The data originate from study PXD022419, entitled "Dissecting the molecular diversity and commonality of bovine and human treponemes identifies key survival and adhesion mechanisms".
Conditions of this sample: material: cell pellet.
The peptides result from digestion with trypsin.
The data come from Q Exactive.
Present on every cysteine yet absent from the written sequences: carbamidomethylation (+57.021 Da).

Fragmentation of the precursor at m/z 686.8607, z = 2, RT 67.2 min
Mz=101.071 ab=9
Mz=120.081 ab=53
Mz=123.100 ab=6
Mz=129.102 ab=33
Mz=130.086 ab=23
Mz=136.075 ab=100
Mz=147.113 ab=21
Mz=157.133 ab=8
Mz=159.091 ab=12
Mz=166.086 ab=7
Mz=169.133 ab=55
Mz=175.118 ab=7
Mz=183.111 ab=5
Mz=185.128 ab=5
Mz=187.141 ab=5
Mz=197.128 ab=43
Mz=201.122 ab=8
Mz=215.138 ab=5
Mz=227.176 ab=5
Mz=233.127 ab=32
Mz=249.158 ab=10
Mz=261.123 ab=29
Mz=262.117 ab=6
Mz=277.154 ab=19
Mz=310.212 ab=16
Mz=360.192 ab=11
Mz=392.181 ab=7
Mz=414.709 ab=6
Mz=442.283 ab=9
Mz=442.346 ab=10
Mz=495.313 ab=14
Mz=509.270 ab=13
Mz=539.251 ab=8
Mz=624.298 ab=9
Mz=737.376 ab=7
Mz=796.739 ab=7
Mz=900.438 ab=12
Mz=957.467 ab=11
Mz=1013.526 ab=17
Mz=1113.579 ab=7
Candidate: YPVLYLDFNTK
P(correct): 0.99
Other possibilities: none found
Mods: none; Elemental formula: C67H97N13O18; Precursor mass error: -0.4 ppm; Intensity explained: 78%; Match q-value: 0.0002; Precursor neutral mass: 1371.707 Da; Order not shown by the fragments: Y1-P2, F8-T10
Assigned peaks:
- 147.113: y1
- 509.270: y4
- 624.298: y5
- 737.376: y6
- 900.438: y7
- 1013.526: y8
- 261.123: b2
- 360.192: b3
- 129.102: y1-H2O
- 130.086: y1-NH3
- 233.127: a2
- 169.133: internal PV-CO
- 197.128: internal PV
- 249.158: internal LY-CO
- 262.117: internal FN
- 277.154: internal LY
- 310.212: internal PVL
- 392.181: internal YLD
- 539.251: internal YLDF
- 120.081: Imm-F
- 136.075: Imm-Y